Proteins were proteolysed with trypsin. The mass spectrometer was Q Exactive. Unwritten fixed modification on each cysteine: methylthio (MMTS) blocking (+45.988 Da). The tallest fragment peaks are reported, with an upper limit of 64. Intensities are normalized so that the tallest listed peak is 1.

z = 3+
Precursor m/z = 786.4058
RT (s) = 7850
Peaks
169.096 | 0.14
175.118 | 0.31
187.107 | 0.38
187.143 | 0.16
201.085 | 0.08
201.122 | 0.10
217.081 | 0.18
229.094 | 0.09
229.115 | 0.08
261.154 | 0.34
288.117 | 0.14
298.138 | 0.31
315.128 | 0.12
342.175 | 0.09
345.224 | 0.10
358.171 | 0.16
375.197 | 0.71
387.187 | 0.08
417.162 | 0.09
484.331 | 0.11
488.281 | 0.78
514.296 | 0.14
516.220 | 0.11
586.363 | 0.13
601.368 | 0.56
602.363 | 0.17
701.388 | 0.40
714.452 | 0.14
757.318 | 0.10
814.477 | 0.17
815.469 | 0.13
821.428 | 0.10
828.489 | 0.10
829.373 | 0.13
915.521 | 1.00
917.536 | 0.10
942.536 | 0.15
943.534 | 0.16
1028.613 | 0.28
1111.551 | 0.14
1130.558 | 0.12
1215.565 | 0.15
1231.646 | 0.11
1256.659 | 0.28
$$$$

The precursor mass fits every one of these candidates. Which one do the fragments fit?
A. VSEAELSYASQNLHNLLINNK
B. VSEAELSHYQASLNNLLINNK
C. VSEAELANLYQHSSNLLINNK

Choose B, VSEAELSHYQASLNNLLINNK. Matched ions (b and y): 10 for A, 12 for B and 10 for C.

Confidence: 99%
Assigned peaks: 261.154 -> y2, 375.197 -> y3, 488.281 -> y4, 601.368 -> y5, 714.452 -> y6, 828.489 -> y7, 942.536 -> y8, 821.428 -> y14^2+, 187.107 -> b2, 387.187 -> b4, 516.220 -> b5, 1215.565 -> b11, 358.171 -> y3-NH3, 169.096 -> b2-H2O, 298.138 -> b3-H2O, 201.085 -> int(EA), 201.122 -> int(LS), 217.081 -> int(SE), 229.094 -> int(NN), 288.117 -> int(SEA), 342.175 -> int(LNN), 417.162 -> int(SEAE), 943.534 -> y8 isotope